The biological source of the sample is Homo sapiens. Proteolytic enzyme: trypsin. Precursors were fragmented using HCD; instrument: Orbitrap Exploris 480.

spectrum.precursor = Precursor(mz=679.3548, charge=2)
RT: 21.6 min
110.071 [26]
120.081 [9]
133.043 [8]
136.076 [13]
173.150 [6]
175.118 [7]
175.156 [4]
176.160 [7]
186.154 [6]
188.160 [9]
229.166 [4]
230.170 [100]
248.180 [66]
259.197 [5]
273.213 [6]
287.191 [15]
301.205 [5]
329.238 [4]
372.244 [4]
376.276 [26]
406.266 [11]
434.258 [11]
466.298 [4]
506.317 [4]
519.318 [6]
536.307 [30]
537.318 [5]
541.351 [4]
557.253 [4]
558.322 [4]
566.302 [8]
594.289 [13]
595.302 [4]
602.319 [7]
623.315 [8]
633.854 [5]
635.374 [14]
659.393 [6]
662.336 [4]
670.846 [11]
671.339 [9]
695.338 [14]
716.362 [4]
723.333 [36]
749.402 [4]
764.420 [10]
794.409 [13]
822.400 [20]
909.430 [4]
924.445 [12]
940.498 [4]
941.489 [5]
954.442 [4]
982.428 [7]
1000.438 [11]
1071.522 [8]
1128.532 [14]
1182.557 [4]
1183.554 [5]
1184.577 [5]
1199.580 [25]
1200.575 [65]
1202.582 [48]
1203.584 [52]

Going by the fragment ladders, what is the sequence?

Neutral precursor mass: 1356.695 Da, from m/z 679.3548 at charge 2+.

The y-ion series, read from the C-terminus, with a start of 19.018 (water plus a proton):
y1 376.276: +357.258 = K(+229.16)
y2 536.307: +160.031 = C(+57.02)
y3 635.374: +99.067 = V
y4 764.420: +129.046 = E
y5 924.445: +160.025 = C(+57.02)
y6 1071.522: +147.077 = F
Intact peptide (MH+) less the final y ion: 286.18 = G with the terminal +229.16

The b series is read from the N-terminus and starts from a proton (1.007):
b1 287.191: +286.184 = G with the terminal +229.16
b2 434.258: +147.067 = F
b3 594.289: +160.031 = C(+57.02)
b4 723.333: +129.044 = E
b5 822.400: +99.067 = V
b6 982.428: +160.028 = C(+57.02)
Remaining mass between the last b ion and MH+ - H2O: 357.26 = K(+229.16)

So the match is [+229.1629]-GFC[+57.0215]EVC[+57.0215]K[+229.1629], and its mass works out to 1356.694 Da.

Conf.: 99%
Peak identities:
ion	m/z
cleaved tag	230.170
b4	723.333
y2	536.307
y1	376.276
b5	822.400
b1	287.191
y3	635.374
a4	695.338
b3	594.289
a5	794.409
y5	924.445
precursor-NH3²⁺	670.846
b2	434.258
a2	406.266
y4	764.420
immonium F	120.081
y6	1071.522
immonium C(cam)	133.043
a3	566.302
b6	982.428
a1	259.197
a6	954.442